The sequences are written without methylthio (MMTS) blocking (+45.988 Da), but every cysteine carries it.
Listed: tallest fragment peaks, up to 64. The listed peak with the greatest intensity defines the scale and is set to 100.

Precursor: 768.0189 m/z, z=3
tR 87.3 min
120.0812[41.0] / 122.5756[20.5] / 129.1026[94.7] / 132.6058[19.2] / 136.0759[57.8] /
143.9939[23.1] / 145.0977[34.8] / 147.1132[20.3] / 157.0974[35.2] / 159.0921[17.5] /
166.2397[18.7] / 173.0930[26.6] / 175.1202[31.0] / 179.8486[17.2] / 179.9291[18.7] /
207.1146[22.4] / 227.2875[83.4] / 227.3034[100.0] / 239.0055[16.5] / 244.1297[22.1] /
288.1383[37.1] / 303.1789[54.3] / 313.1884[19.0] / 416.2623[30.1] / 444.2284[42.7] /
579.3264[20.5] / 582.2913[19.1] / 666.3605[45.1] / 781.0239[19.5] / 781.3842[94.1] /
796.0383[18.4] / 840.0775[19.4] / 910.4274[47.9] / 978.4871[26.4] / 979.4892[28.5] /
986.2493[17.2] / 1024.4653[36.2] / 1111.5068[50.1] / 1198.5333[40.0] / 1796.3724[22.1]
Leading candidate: GVVGMVFGDNQSSNEDSYIQR
Estimated confidence: firm
Not ruled out: -
Molecular formula: C96H148N28O36S | Theoretical neutral mass: 2301.0332 Da | Mass error: +0.7 ppm | Explained intensity: 55% | Bond coverage: 13 of 20 | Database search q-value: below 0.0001 | Neutral mass: 2301.035 Da | Order not fixed by the main ion series: G1-V2, V3-G4, V6-Q11
Identified fragments: 129.1026 [a2], 781.3842 [y6], 136.0759 [Y immonium], 303.1789 [y2], 1111.5068 [y9], 910.4274 [y7], 666.3605 [y5], 444.2284 [b5], 120.0812 [F immonium], 1198.5333 [y10], 288.1383 [int. VGM], 1024.4653 [y8], 157.0974 [b2], 175.1202 [y1], 416.2623 [y3], 579.3264 [y4], 313.1884 [b4]

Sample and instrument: organism=Arabidopsis thaliana. Peptides were produced with trypsin as the protease. Spectra were recorded on Orbitrap Exploris 480 using HCD fragmentation.